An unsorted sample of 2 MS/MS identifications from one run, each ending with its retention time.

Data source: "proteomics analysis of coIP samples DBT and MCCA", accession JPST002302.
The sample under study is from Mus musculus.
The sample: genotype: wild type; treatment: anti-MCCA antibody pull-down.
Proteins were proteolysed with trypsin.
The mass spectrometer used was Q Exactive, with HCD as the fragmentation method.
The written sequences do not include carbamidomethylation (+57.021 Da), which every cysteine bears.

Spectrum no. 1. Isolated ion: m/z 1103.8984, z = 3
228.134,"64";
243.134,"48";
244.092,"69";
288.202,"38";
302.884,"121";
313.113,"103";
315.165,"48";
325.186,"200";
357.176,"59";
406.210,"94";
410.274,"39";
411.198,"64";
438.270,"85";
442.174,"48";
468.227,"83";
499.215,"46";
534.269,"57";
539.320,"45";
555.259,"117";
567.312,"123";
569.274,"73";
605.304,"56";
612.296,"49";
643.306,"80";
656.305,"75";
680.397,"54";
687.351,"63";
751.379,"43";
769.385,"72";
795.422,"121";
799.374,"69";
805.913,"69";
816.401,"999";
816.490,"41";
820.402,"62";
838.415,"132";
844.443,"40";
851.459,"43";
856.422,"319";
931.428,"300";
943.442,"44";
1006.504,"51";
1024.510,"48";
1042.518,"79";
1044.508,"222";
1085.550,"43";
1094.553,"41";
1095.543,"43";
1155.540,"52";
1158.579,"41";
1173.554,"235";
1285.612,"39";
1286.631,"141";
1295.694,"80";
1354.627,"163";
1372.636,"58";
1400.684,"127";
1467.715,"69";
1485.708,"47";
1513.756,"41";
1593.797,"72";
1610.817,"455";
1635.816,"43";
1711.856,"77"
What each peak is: 406.21 = y3, 534.27 = y4, 605.30 = y5, 816.40 = y7, 931.43 = y8, 1044.51 = y9, 1173.55 = y10, 1286.63 = y11, 1400.68 = y12, 1513.76 = y13, 1610.82 = y14, 805.91 = y14^2, 1711.86 = y15, 442.17 = b4, 555.26 = b5, 656.31 = b6, 856.42 = b8, 943.44 = b9, 1042.52 = b10, 1285.61 = b12, 1372.64 = b13, 1485.71 = b14, 799.37 = y7-NH3, 1155.54 = y10-H2O, 1593.80 = y14-NH3, 838.42 = b8-H2O, 1024.51 = b10-H2O, 1354.63 = b13-H2O, 1467.72 = b14-H2O, 228.13 = internal LN, 243.13 = internal LE, 244.09 = internal NE, 325.19 = internal PLN, 357.18 = internal NLE, 411.20 = internal PNAQ, 438.27 = internal PLNL, 468.23 = internal PPCI, 567.31 = internal PLNLE, 569.27 = internal PPCIT, 680.40 = internal PLNLEI
Ranking:
1. SPPCITTVSVNESLLTPLNLEIDPNAQCVK | 99%
Recorded at 36.0 min

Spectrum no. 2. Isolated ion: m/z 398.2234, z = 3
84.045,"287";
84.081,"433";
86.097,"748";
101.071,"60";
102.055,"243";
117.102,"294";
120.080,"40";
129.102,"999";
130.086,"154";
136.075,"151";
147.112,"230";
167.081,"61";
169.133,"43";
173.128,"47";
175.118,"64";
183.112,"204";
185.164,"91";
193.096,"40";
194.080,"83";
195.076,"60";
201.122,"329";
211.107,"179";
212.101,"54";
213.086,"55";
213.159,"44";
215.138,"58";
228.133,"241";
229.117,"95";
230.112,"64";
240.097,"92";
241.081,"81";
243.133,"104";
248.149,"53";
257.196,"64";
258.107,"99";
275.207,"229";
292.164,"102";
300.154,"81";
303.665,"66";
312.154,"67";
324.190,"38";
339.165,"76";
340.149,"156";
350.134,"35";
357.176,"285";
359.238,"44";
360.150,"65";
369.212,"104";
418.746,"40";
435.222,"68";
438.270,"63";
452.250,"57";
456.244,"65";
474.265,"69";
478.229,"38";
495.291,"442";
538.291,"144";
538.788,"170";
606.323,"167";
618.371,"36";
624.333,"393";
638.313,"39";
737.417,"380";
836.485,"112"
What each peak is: 147.11 = y1, 275.21 = y2, 438.27 = y3, 495.29 = y4, 248.15 = y4^2, 624.33 = y5, 737.42 = y6, 369.21 = y6^2, 836.49 = y7, 418.75 = y7^2, 228.13 = b2, 357.18 = b3, 456.24 = b4, 129.10 = y1-H2O, 130.09 = y1-NH3, 257.20 = y2-H2O, 606.32 = y5-H2O, 303.67 = y5-H2O^2, 474.27 = y8-H2O^2, 538.29 = y9-H2O^2, 538.79 = y9-NH3^2, 211.11 = b2-NH3, 339.17 = b3-H2O, 340.15 = b3-NH3, 185.16 = internal VL-CO, 201.12 = internal EV-CO, 213.16 = internal VL, 215.14 = internal LE-CO, 229.12 = internal EV, 230.11 = internal QE-CO, 240.10 = internal QE-H2O, 243.13 = internal LE, 258.11 = internal QE, 292.16 = internal YK, 300.15 = internal LEG, 350.13 = internal EGY, 478.23 = internal EGYK, 84.05 = imm E-H2O, 84.08 = imm K-NH3, 86.10 = imm L/I, 101.07 = imm Q, 102.06 = imm E, 136.08 = imm Y
Ranking:
1. VQEVLEGYKK | 99%
Recorded at 10.7 min